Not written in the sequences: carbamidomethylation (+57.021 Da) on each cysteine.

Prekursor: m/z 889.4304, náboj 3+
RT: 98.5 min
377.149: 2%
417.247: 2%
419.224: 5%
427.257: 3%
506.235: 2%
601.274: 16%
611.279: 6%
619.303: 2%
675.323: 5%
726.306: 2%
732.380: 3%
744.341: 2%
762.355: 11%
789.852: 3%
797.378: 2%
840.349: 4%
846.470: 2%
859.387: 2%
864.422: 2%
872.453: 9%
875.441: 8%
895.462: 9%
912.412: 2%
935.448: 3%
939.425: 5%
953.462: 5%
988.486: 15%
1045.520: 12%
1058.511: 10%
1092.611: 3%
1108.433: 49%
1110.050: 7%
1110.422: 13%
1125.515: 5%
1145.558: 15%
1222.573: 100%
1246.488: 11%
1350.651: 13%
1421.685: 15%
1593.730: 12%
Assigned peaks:
m/z 377.149: b3
m/z 611.279: y5
m/z 726.306: y6
m/z 797.378: y14^2+
m/z 840.349: y7
m/z 864.422: b16^2+
m/z 939.425: y8
m/z 953.462: y17^2+
m/z 1045.520: y19^2+
m/z 1110.050: b20^2+
m/z 1125.515: y10
m/z 1145.558: y21^2+
m/z 1222.573: y11
m/z 1350.651: y12
m/z 1593.730: y14
Candidate sequences:
1. M[Oxidation]TQAELAQAINEKPSVVNDYESGR [almost certain]
Calculated mass: 2665.2654 Da
Precursor error: +1.5 ppm
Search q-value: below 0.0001
From protein: Multiprotein bridging factor type 1, putative (BN1205_029140, B9PRS8)
Residues: 91-114
Order not fixed by the main ion series: M1-Q3, A4-E5, L6-A7, Q8-I10, N11-E12, S15-V16, E21-R24

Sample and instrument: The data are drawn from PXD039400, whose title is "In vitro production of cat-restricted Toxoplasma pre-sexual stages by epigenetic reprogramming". The study's record names Homo sapiens and Toxoplasma gondii RH. Sample details: strain: RH AP2XII-1 mAID / AP2XI-2 mAID; material: infected human foreskin fibroblast cells; genotype: AP2XII-1 and AP2XI-2 conditional double knockdown (auxin-inducible degron); treatment: indole-3-acetic acid (AP2 depletion); time: 48 h; medium: DMEM with 10% fetal bovine serum. The protein sample was treated with trypsin for digestion. Note that the instrument was Q Exactive HF.